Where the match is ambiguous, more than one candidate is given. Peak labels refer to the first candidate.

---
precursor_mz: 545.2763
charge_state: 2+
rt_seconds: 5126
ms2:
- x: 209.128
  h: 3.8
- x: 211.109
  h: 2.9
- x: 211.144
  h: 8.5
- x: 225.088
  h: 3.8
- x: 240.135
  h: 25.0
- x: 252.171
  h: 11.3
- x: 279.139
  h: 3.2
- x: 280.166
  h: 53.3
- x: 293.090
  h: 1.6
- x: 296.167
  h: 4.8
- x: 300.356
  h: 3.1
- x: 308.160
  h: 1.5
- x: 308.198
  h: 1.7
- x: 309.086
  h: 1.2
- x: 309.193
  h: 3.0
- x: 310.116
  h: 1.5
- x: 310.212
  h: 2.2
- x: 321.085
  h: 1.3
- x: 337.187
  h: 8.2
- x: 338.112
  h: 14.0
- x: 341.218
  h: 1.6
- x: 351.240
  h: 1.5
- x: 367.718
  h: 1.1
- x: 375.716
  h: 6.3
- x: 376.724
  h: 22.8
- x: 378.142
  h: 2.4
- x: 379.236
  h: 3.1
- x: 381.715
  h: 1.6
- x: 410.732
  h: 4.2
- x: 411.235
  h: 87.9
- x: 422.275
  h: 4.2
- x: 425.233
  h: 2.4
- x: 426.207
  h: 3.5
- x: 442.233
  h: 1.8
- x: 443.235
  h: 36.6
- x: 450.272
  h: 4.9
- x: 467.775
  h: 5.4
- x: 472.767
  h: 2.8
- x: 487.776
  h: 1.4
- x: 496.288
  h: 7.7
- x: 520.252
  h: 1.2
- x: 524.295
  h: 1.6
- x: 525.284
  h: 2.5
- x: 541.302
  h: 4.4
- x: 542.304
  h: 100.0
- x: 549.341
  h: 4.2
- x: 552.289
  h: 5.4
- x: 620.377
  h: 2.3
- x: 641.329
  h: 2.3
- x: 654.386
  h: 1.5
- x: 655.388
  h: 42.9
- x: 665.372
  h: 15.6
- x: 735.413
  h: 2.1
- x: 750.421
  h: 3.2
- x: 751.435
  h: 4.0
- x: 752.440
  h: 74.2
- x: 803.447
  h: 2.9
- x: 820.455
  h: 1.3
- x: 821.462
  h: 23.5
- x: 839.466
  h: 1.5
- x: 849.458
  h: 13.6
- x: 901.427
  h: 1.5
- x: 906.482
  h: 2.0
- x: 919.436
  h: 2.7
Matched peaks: 296.167 (y2 +DR[+6.0201]) | 443.235 (y3 +F) | 542.304 (y4 +V) | 655.388 (y5 +I) | 752.440 (y6 +P) | 376.724 (y6++) | 919.436 (y7 +S[+79.9663]) | 338.112 (b3 +GIS[+79.9663]) | 279.139 (y2-NH3) | 426.207 (y3-NH3) | 524.295 (y4-H2O) | 735.413 (y6-NH3) | 367.718 (y6-H2O++) | 821.462 (y7-H3PO4) | 901.427 (y7-H2O) | 411.235 (y7-H3PO4++) | 467.775 (y8-H3PO4++) | 240.135 (b3-H3PO4) | 337.187 (b4-H3PO4) | 450.272 (b5-H3PO4) | 549.341 (b6-H3PO4) | 310.116 (a3) | 496.288 (prec-H3PO4++) | 211.144 (int(PI)) | 310.212 (int(PIV)) | 378.142 (int(IS[+79.9663]P))
Candidate peptides:
* GIS[+79.9663]PIVFDR[+6.0201] - very strong
Modifications: phosphorylation on S3 and a heavy SILAC label on R9
Molecular formula: C40[13C]6H75N12O16P
Precursor mass error: +1.6 ppm
Share of listed intensity explained: 73%
Backbone bonds with an ion: 6 of 8
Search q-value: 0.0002
Taxon: Homo sapiens
Order not fixed by the main ion series: G1-I2, D8-R9

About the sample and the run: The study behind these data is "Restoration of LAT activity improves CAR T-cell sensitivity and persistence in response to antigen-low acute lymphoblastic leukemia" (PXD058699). Source species: Homo sapiens. Conditions of this sample: strain: Jurkat (CD22BBz CAR clone) co-incubated with NALM6; material: cells; time: 15 min co-incubation; extract: phosphopeptides (TiO2 and Fe-NTA enrichment); fraction: high pH fraction 6. Protein digestion was performed with trypsin. MS instrument: Q Exactive HF-X | fragmentation: HCD.